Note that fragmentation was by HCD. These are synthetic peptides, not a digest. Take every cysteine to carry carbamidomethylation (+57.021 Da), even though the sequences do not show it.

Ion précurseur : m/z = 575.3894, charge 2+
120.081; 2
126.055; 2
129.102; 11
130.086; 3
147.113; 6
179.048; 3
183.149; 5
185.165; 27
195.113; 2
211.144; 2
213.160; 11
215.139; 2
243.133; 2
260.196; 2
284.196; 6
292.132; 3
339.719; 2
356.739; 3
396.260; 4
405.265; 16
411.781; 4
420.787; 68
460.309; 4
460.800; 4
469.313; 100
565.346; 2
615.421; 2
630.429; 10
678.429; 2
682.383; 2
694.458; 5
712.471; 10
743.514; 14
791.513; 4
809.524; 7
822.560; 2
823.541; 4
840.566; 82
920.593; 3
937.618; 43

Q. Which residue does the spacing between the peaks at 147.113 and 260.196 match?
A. The distance between the peaks is 113.083, which fits the residue mass of leucine or isoleucine (L/I), 113.084.

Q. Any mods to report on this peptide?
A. Negative.

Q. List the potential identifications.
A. VLPPLTRILK, 0.99

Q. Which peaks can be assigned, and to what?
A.
| m/z | ion |
|---|---|
| 129.102 | y1-H2O |
| 130.086 | y1-NH3 |
| 147.113 | y1 |
| 183.149 | internal LP-CO |
| 185.165 | a2 |
| 195.113 | internal PP |
| 211.144 | internal LP |
| 213.160 | b2 |
| 215.139 | internal LT |
| 260.196 | y2 |
| 411.781 | y7-H2O^2 |
| 420.787 | y7^2 |
| 460.309 | y8-H2O^2 |
| 460.800 | y8-NH3^2 |
| 469.313 | y8^2 |
| 565.346 | internal PPLTR |
| 630.429 | y5 |
| 678.429 | internal PPLTRI |
| 694.458 | internal PLTRIL |
| 743.514 | y6 |
| 822.560 | y7-H2O |
| 823.541 | y7-NH3 |
| 840.566 | y7 |
| 920.593 | y8-NH3 |
| 937.618 | y8 |

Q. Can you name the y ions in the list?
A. y1, y2, y5, y6, y7 and y8.

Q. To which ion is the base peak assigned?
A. m/z 469.313: y8^2, the last 8 residues (PPLTRILK), charge 2+.